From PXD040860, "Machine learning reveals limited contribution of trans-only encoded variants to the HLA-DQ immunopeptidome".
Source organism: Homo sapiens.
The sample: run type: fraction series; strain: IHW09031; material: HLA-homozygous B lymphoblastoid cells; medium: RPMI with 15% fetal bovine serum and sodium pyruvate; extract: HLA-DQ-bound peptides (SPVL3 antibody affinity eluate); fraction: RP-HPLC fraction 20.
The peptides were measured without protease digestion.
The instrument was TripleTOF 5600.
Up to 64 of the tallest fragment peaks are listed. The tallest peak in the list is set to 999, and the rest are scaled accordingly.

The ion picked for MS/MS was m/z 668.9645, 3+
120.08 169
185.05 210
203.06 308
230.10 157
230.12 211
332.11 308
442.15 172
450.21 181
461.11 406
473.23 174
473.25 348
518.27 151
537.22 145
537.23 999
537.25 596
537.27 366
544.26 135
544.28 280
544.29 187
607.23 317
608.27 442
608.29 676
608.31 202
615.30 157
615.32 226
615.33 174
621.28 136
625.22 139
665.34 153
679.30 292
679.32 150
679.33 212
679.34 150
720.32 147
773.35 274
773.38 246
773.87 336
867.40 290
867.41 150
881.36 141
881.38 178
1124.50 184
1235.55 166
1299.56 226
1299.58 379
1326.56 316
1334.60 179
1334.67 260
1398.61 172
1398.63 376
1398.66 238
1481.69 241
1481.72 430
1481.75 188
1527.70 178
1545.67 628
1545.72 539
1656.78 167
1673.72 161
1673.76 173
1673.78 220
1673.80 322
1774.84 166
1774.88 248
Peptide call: DDTQFVRFDSDAASQRM[+15.9949], probability 0.99
Elemental formula: C82H125N25O32S | Monoisotopic mass: 2003.8643 Da | Precursor error: +3.7 ppm | Share of listed intensity explained: 45% | Protein match: HLA class I histocompatibility antigen, A alpha chain (HLA-A, P04439) | Residues the ladder does not order: R7-D9, S10-D11, Q15-M17
Assigned peaks:
  120.08 F immonium
  203.06 a2
  230.12 int. AAS
  332.11 b3
  442.15 b4-H2O
  450.21 y3
  473.25 y4-CH4SO
  518.27 int. VRFD
  537.25 y4
  544.29 y5-CH4SO
  607.23 b5
  608.29 y5
  615.33 y6-CH4SO
  679.32 y6
  773.35 y13²⁺
  773.87 y13²⁺ M+1
  881.38 y8
  1124.50 b9
  1299.58 y11
  1326.56 b11
  1398.66 y12
  1481.72 y13-CH4SO
  1527.70 y13-H2O
  1545.72 y13
  1656.78 y14-NH3
  1673.78 y14
  1774.84 y15